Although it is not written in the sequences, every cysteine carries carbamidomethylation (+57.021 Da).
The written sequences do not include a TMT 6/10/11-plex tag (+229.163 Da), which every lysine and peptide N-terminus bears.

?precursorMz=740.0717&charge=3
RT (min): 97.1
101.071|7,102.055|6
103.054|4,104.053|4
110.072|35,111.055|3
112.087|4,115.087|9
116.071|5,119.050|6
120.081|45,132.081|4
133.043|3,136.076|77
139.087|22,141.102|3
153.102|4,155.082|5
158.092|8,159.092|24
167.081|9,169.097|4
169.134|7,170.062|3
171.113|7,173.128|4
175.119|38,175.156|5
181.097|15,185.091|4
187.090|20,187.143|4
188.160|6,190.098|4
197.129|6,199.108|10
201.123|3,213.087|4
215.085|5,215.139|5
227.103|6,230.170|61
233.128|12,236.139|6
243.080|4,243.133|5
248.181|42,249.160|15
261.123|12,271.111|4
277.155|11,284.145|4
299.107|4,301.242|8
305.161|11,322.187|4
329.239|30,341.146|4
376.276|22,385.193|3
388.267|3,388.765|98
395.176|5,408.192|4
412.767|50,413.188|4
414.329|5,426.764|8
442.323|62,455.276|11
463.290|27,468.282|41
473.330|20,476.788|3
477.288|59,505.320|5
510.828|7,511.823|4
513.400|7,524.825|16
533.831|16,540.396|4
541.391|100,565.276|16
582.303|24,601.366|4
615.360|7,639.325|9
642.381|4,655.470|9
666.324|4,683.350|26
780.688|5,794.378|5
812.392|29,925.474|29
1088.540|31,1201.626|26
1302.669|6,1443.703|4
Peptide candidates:
#1 VIVPMM[Oxidation]TLYLETPYFR - 0.45
#2 VIVPM[Oxidation]MTLYLETPYFR - 0.40
The doubt is over which residue is modified.
Identified fragments under the best match:
  175.119 y1
  322.187 y2
  582.303 y4
  683.350 y5
  812.392 y6
  925.474 y7
  1088.540 y8
  1201.626 y9
  1302.669 y10
  329.239 b1
  442.323 b2
  541.391 b3
  158.092 y1-NH3
  305.161 y2-NH3
  565.276 y4-NH3
  666.324 y5-NH3
  794.378 y6-H2O
  301.242 a1
  414.329 a2
  513.400 a3
  408.192 internal PYF
  102.055 imm. E
  104.053 imm. M
  112.087 imm. R-NH3
  120.081 imm. F
  136.076 imm. Y
  230.170 cleaved tag

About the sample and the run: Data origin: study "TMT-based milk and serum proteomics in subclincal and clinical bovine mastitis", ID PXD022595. Species: Bos taurus. Naturally occurring bovine mastitis was studied by quantifying milk and serum proteome changes in healthy cows, cows with subclinical mastitis and cows with clinical mastitis. Samples from individual cows were TMT sixplex labelled together with a pooled internal standard and analysed by shotgun LC-MS/MS; these runs are the serum sets. BCA protein assay; 35 µg protein reduced (DTT), alkylated (IAA), acetone-precipitated, trypsin-digested; TMT sixplex labelling with pooled internal standard; DDA LC-MS/MS on Q Exactive. enzyme=trypsin. Spectra from Q Exactive.